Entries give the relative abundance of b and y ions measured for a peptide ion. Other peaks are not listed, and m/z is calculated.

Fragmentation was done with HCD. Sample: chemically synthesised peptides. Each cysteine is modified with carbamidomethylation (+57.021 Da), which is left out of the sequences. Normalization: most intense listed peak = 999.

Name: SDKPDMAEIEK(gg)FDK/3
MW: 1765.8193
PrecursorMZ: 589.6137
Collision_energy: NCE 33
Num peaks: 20
147.113 260 y1
203.066 90 b2
262.140 220 y2
326.177 60 y4²⁺
331.161 50 b3
337.644 60 b6²⁺
409.208 460 y3
447.240 100 y6²⁺
543.241 350 b5
651.346 579 y4
674.281 509 b6
718.840 50 y11²⁺
745.319 440 b7
780.389 999 y5
782.887 90 y12²⁺
874.361 639 b8
893.473 579 y6
987.445 120 b9
1022.515 240 y7
1093.552 90 y8

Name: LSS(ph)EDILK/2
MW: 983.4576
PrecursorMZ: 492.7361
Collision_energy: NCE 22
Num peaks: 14
147.113 320 y1
201.123 480 b2
260.197 180 y2
368.122 50 b3
373.281 130 y3
436.194 170 y7²⁺
488.308 100 y4
497.164 10 b4
612.191 120 b5
617.350 140 y5
725.275 40 b6
784.349 769 y6
838.359 50 b7
871.381 999 y7

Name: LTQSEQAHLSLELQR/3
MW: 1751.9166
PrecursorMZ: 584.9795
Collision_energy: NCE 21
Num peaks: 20
215.139 360 b2
343.198 30 b3
416.262 20 y3
430.230 20 b4
448.217 20 b8²⁺
498.285 20 y8²⁺
504.759 20 b9²⁺
533.804 40 y9²⁺
545.304 30 y4
548.275 20 b10²⁺
559.272 70 b5
597.833 50 y10²⁺
658.388 20 y5
662.354 90 y11²⁺
669.338 10 b12²⁺
705.870 599 y12²⁺
745.420 50 y6
769.900 999 y13²⁺
820.424 330 y14²⁺
858.504 20 y7

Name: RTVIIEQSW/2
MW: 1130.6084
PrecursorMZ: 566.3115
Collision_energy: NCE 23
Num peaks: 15
205.097 689 y1
292.129 829 y2
356.721 100 b6²⁺
357.224 90 b3
420.188 150 y3
420.751 90 b7²⁺
464.267 250 b8²⁺
470.309 290 b4
549.230 150 y4
583.393 689 b5
662.314 100 y5
712.435 440 b6
775.398 40 y6
840.494 959 b7
927.526 999 b8

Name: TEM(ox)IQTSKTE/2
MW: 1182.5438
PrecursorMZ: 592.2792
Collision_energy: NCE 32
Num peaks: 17
148.060 290 y1
231.098 999 b2
249.108 599 y2
347.174 40 y6²⁺
377.203 370 y3
378.133 929 b3
464.235 430 y4
468.229 80 b8²⁺
477.234 160 y8²⁺
491.217 200 b4
565.283 809 y5
619.276 80 b5
693.341 739 y6
720.323 60 b6
806.425 769 y7
935.450 120 b8
953.461 689 y8

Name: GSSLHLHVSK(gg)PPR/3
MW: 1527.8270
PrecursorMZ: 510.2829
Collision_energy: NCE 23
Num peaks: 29
145.061 180 b2
175.119 30 y1
185.116 100 y3²⁺
232.093 30 b3
272.172 20 y2
306.185 80 y4²⁺
345.177 40 b4
349.701 150 y5²⁺
366.693 330 b7²⁺
369.224 609 y3
399.235 400 y6²⁺
416.227 460 b8²⁺
459.743 180 b9²⁺
467.764 150 y7²⁺
482.236 150 b5
524.307 430 y8²⁺
580.812 420 b10²⁺
592.836 999 y9²⁺
595.320 80 b6
611.362 170 y4
649.378 420 y10²⁺
692.894 999 y11²⁺
698.394 729 y5
732.379 330 b7
797.463 140 y6
831.447 90 b8
918.479 20 b9
934.522 50 y7
1160.617 30 b10

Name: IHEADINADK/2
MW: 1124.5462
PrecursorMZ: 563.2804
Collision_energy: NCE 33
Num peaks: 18
147.113 80 y1
251.150 460 b2
262.140 90 y2
333.177 70 y3
380.193 130 b3
447.220 90 y4
451.230 20 b4
506.738 999 y9²⁺
560.304 110 y5
566.257 80 b5
675.331 50 y6
679.341 30 b6
746.368 230 y7
793.384 30 b7
864.421 20 b8
875.411 579 y8
979.448 20 b9
1012.469 30 y9

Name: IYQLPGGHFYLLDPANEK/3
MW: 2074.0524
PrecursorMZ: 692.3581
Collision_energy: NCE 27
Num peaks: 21
147.113 20 y1
276.155 20 y2
277.155 220 b2
390.198 30 y3
405.213 430 b3
518.297 60 b4
558.288 599 y5
673.315 80 y6
673.841 20 y11²⁺
730.862 30 y13²⁺
779.388 999 y14²⁺
786.399 70 y7
835.930 300 y15²⁺
899.483 50 y8
899.960 170 y16²⁺
900.459 180 b16²⁺
964.981 10 b17²⁺
981.491 100 y17²⁺
1062.547 60 y9
1209.615 40 y10
1557.770 30 y14

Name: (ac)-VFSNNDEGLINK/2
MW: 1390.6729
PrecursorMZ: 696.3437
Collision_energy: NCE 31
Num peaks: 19
147.113 230 y1
261.156 999 y2
289.155 420 b2
374.240 599 y3
376.187 80 b3
487.324 80 y4
508.754 50 y9²⁺
544.345 410 y5
552.270 60 y10²⁺
604.273 60 b5
625.804 190 y11²⁺
673.388 310 y6
719.299 20 b6
788.415 290 y7
902.458 400 y8
905.364 40 b8
1016.501 470 y9
1103.533 669 y10
1250.601 120 y11

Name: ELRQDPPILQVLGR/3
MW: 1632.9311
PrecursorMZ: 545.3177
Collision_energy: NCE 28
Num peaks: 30
175.119 40 y1
232.140 170 y2
286.679 40 y5²⁺
321.664 30 b5²⁺
343.221 150 y6²⁺
345.224 420 y3
370.190 400 b6²⁺
399.235 20 b3
418.717 849 b7²⁺
444.293 679 y4
448.290 90 y8²⁺
475.259 330 b8²⁺
496.816 290 y9²⁺
527.294 20 b4
531.801 240 b9²⁺
554.330 50 y10²⁺
572.352 979 y5
595.830 140 b10²⁺
642.321 539 b5
645.364 70 b11²⁺
685.436 999 y6
696.410 20 y12²⁺
739.373 400 b6
798.520 210 y7
836.426 10 b7
895.572 150 y8
949.510 559 b8
992.625 30 y9
1062.594 140 b9
1190.653 30 b10

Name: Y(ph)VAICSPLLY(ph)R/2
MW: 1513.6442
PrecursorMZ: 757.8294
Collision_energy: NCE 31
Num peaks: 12
175.119 340 y1
343.105 999 b2
371.188 110 y5²⁺
414.142 969 b3
494.720 300 y7²⁺
527.227 110 b4
531.233 110 y3
741.370 739 y5
828.402 939 y6
988.432 979 y7
1101.516 589 y8
1172.553 659 y9